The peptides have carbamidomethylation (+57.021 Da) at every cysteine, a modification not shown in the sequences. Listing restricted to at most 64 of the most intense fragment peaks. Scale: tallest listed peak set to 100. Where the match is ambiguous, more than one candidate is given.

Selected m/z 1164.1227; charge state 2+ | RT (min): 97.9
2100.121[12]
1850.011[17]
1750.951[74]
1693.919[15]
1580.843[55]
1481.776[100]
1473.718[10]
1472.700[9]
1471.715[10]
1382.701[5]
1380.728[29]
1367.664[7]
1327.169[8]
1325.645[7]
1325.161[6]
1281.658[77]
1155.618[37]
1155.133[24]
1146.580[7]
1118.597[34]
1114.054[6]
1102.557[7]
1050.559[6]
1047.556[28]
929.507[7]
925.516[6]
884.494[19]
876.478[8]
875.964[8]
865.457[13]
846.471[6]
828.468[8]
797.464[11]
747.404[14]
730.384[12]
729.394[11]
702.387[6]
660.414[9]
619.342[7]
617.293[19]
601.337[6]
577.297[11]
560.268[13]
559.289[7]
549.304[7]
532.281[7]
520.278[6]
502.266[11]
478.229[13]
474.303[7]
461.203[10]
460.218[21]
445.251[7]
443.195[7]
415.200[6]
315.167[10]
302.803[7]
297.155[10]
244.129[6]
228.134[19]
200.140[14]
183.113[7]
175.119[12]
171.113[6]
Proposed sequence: QVSYVGLVTVYAYSHSVSLVR
Confidence: confident, 99%
Calculated monoisotopic mass: 2326.2321 Da
Error: -0.6 ppm
Cleavages seen: 15 of 20
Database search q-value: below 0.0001
Protein match: Mucin-2 (Fcgbp, E9Q9C6)
Protein positions: 108-128
Species: Mus musculus
Measured neutral mass: 2326.231 Da
Annotated peaks: internal GL (171.113) | y1+ (175.119) | a2+ (200.140) | b2+ (228.134) | b3-H2O+ (297.155) | b3+ (315.167) | b4-H2O+ (460.218) | b4-NH3+ (461.203) | y4+ (474.303) | b4+ (478.229) | a5+ (549.304) | b5-H2O+ (559.289) | b5-NH3+ (560.268) | b5+ (577.297) | b6-NH3+ (617.293) | b7-H2O+ (729.394) | b7-NH3+ (730.384) | b7+ (747.404) | y7+ (797.464) | b8-H2O+ (828.468) | b8+ (846.471) | y8+ (884.494) | y17++ (925.516) | b9-H2O+ (929.507) | y9+ (1047.556) | y19++ (1050.559) | y10+ (1118.597) | prec-NH3++ (1155.618) | y11+ (1281.658) | y12+ (1380.728) | y13+ (1481.776) | y14+ (1580.843) | y15+ (1693.919) | y16+ (1750.951) | y17+ (1850.011) | y19+ (2100.121)

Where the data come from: The sample analysed here came from Mus musculus. The sample: strain: C57BL/6; material: jejunum enterocytes. Digest: trypsin. Fragmentation by HCD.